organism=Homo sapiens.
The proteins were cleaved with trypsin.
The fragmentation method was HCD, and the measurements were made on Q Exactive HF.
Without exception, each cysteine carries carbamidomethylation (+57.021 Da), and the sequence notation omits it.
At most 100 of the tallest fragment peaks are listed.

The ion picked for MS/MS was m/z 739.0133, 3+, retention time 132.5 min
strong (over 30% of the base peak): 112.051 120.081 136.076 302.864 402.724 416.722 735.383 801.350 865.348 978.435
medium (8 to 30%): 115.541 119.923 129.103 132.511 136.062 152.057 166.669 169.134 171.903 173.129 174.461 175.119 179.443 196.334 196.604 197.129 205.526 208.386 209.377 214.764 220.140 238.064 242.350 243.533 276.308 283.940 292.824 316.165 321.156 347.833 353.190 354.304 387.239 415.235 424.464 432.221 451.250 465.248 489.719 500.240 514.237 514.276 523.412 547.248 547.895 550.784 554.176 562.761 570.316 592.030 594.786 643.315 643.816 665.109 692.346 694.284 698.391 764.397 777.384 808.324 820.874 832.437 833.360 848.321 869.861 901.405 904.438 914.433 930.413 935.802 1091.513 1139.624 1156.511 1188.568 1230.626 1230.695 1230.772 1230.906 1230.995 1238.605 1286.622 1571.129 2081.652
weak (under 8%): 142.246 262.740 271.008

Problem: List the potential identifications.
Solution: VPFAPGPS[Phospho]PPPLLGNM[Oxidation]DQER, very strong, 99%

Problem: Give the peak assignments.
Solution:
y1	175.119
y3	432.221
y4	547.248
y5	694.284
y6	808.324
y7	865.348
y8	978.435
y8++	489.719
y9	1091.513
y10	1188.568
y10++	594.786
y11++	643.315
b2	197.129
b4	415.235
b8	833.360
b9	930.413
y7-CH4SO	801.350
y7-NH3	848.321
y8-CH4SO	914.433
b8-H3PO4	735.383
b9-H3PO4	832.437
b12-H3PO4	1139.624
a2	169.134
a4	387.239
int(PFA)	316.165
immonium F	120.081